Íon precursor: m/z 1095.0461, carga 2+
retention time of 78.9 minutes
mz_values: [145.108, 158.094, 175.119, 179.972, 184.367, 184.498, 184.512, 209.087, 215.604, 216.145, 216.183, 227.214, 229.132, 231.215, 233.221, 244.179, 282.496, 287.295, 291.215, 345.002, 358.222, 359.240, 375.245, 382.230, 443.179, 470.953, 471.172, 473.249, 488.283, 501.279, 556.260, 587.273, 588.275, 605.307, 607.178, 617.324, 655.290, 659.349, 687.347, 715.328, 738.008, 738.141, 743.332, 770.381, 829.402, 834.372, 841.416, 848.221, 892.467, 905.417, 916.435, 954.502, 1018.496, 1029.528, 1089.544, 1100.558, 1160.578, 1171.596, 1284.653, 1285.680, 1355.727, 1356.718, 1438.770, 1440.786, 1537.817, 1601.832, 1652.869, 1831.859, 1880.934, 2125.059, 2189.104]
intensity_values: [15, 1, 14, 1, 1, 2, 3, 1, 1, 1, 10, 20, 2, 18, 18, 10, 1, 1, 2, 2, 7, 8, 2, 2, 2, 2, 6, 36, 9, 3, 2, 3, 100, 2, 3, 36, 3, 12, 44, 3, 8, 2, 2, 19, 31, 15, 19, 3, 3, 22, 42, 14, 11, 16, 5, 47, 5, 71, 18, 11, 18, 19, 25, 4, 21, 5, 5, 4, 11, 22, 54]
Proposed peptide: [+144.1021]-VNDDVM[+15.9949]ALAALSPDEEIAR (high, 99%)
Modifications: an iTRAQ 4-plex tag on the N-terminus and oxidation on M6; Molecular formula: C89[13C]3H153N24[15N]O34S; Calculated mass: 2188.0803 Da; Precursor mass error: -1.2 ppm; Matched intensity: 71%; Bonds covered: 16 of 18; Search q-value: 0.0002; Source protein: Phosphoenolpyruvate carboxylase (ppc, Q5F5A9); Organism: Neisseria gonorrhoeae; Observed mass: 2188.078 Da; Order not shown by the fragments: P13-D14, I17-A18
What each peak is: [(175.119, "y1"), (359.240, "y3"), (488.283, "y4"), (617.324, "y5"), (829.402, "y7"), (916.435, "y8"), (1029.528, "y9"), (1100.558, "y10"), (1171.596, "y11"), (1355.727, "y13"), (1601.832, "y15"), (1831.859, "y17"), (244.179, "b1"), (358.222, "b2"), (473.249, "b3"), (588.275, "b4"), (687.347, "b5"), (834.372, "b6"), (905.417, "b7"), (1018.496, "b8"), (1089.544, "b9"), (1160.578, "b10"), (158.094, "y1-NH3"), (229.132, "y2-NH3"), (715.328, "y6-NH3"), (1537.817, "y15-CH4SO"), (770.381, "b6-CH4SO"), (841.416, "b7-CH4SO"), (954.502, "b8-CH4SO"), (216.183, "a1"), (659.349, "a5"), (471.172, "internal PDEE"), (655.290, "internal PDEEIA"), (145.108, "tag ion")]

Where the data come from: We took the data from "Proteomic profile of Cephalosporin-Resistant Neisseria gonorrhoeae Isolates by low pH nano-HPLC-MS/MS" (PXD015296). Sampled organism(s): Neisseria gonorrhoeae. Sample details: material: cells; medium: GC agar; time: 20 h growth; extract: whole-cell lysate, tryptic peptides; itraq channels: reference strain ATCC 49226 (114) and three cephalosporin-resistant clinical isolates (115, 116, 117). Digestion protease: trypsin. The measurements were made on Q Exactive.